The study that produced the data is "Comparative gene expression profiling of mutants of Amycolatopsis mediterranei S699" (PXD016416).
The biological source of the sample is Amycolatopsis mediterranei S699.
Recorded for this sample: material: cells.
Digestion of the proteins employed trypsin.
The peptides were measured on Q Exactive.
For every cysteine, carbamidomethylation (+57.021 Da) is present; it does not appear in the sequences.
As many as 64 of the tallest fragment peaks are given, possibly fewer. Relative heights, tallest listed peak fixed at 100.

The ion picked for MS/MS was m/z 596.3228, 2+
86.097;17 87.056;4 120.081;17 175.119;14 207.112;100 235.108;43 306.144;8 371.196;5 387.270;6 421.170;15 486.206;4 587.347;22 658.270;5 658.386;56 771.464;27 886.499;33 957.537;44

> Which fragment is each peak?
86.10 [L/I immonium]; 120.08 [F immonium]; 175.12 [y1]; 207.11 [a2]; 235.11 [b2]; 306.14 [b3]; 387.27 [y3]; 421.17 [b4]; 587.35 [y5]; 658.39 [y6]; 771.46 [y7]; 886.50 [y8]; 957.54 [y9]

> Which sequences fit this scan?
SFADIAAEVLR
Estimated confidence: 99%